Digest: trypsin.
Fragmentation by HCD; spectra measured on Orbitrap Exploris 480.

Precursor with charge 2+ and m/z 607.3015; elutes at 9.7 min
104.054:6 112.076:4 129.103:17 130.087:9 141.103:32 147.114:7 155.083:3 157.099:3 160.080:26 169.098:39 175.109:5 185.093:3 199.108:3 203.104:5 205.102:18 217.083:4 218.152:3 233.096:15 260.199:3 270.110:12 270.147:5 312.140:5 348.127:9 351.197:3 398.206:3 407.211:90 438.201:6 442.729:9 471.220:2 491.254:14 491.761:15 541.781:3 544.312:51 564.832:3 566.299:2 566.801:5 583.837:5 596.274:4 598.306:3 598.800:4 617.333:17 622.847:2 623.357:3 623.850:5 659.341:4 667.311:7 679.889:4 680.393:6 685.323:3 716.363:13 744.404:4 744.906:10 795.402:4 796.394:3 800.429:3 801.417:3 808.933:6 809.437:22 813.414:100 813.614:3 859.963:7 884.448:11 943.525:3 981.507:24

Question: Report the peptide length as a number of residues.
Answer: It contains 12 residues.

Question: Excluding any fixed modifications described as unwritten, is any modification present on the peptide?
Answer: Negative.

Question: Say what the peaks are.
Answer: 104.054: M immonium, 129.103: y1-H2O, 130.087: y1-NH3, 141.103: int PA-CO, 147.114: y1, 155.083: int PG, 169.098: int PA, 199.108: int TP, 205.102: a2, 218.152: y2, 233.096: b2, 270.110: int PGD, 270.147: int TPA, 312.140: b3-H2O, 398.206: y8-H2O 2+, 407.211: y8 2+, 438.201: int PAPGD, 442.729: y9 2+, 491.254: y10 2+, 541.781: y11 2+, 544.312: y5, 596.274: int PGDPTQ, 659.341: y6, 716.363: y7, 795.402: y8-H2O, 796.394: y8-NH3, 813.414: y8, 884.448: y9, 981.507: y10

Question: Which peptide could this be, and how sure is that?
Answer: MTPAPGDPTQAK, very high, 99%

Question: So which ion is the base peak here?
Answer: The ion y8 gives the peak at m/z 813.414; it corresponds to the last 8 residues (PGDPTQAK), charge 1+.